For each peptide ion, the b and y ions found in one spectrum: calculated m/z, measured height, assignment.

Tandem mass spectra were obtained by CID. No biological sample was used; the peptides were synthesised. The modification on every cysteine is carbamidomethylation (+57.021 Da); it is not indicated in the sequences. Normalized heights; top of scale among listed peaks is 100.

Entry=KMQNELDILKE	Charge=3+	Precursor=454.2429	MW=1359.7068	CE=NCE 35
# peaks
[617.350,100] y5+; [607.334,88] b10++;
[372.689,56] b6++; [631.287,53] b5+;
[389.239,41] y3+; [430.203,36] b7++;
[430.242,36] y7++; [486.745,33] b8++;
[487.264,33] y8++; [502.244,27] b4+;
[502.324,27] y4+; [316.147,15] b5++;
[148.060,14] y1+; [309.179,13] y5++;
[276.155,13] y2+; [859.398,11] b7+;
[859.477,11] y7+; [1085.566,10] b9+;
[251.626,9] b4++; [251.665,9] y4++;
[744.371,9] b6+; [730.435,9] y6+;
[543.287,9] b9++; [388.201,9] b3+;
[365.721,8] y6++; [972.482,3] b8+;
[260.143,2] b2+; [973.520,2] y8+;
[551.293,1] y9++; [195.123,1] y3++

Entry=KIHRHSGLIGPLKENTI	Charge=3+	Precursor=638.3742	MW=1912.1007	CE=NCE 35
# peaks
[550.328,100] b10++; [521.817,86] b9++;
[836.468,82] y15++; [871.488,79] y8+;
[621.359,62] y12++; [465.275,52] b8++;
[893.010,51] y16++; [814.467,50] y7+;
[655.396,36] b12++; [840.986,35] b15++;
[719.444,23] b13++; [891.510,20] b16++;
[984.572,20] y9+; [783.965,18] b14++;
[604.330,16] y5+; [408.733,13] b7++;
[598.854,13] b11++; [929.543,11] b8+;
[407.737,10] y7++; [767.939,10] y14++;
[549.332,9] y10++; [816.459,9] b7+;
[535.346,9] b4+; [759.437,8] b6+;
[1042.627,7] b9+; [1099.648,7] b10+;
[379.245,7] b3+; [672.405,7] b5+;
[577.843,6] y11++; [380.222,6] b6++;
[436.248,6] y8++; [242.186,5] b2+;
[336.706,5] b5++; [233.150,4] y2+;
[717.414,4] y6+; [476.235,4] y4+;
[1154.678,3] y11+; [268.177,2] b4++;
[1097.656,2] y10+; [359.211,2] y6++;
[347.193,2] y3+; [1241.710,1] y12+;
[1309.785,1] b12+; [1196.701,1] b11+;
[1378.769,1] y13+; [190.126,1] b3++;
[1534.870,1] y14+

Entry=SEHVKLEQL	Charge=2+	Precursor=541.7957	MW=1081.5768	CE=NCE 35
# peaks
[433.758,100] y7++; [476.248,22] b8++;
[630.382,21] y5+; [729.451,21] y6+;
[453.209,20] b4+; [354.141,15] b3+;
[823.431,15] b7+; [866.509,7] y7+;
[694.388,5] b6+; [260.160,5] y2+;
[581.304,4] b5+; [389.203,4] y3+;
[502.287,2] y4+; [951.489,2] b8+;
[217.082,2] b2+; [412.219,2] b7++;
[498.280,2] y8++; [365.229,1] y6++;
[347.698,1] b6++; [291.156,1] b5++;
[227.108,1] b4++; [995.552,1] y8+

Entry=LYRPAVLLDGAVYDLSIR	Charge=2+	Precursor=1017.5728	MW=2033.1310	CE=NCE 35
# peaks
[993.536,100] y9+; [1041.609,91] b9+;
[1546.826,42] b14+; [488.319,40] y4+;
[1601.890,16] y15+; [1108.563,9] y10+;
[433.256,8] b3+; [1221.647,6] y11+;
[879.499,4] y16++; [926.582,4] b8+;
[1334.731,3] y12+; [813.498,3] b7+;
[1268.736,3] b12+; [1860.027,3] b17+;
[766.409,3] y6+; [936.515,3] y8+;
[603.346,2] y5+; [1431.799,2] b13+;
[1746.943,2] b16+; [1659.911,2] b15+;
[865.478,2] y7+; [1169.668,2] b11+;
[700.414,1] b6+; [1433.800,1] y13+;
[585.338,1] b11++; [1098.631,1] b10+;
[375.235,1] y3+; [530.309,1] b4+;
[873.975,1] b16++; [801.448,1] y15++;
[1504.837,1] y14+; [1757.991,1] y16+;
[667.869,1] y12++; [601.346,1] b5+;
[611.327,1] y11++; [288.203,1] y2+;
[930.517,1] b17++; [521.308,1] b9++;
[497.272,1] y9++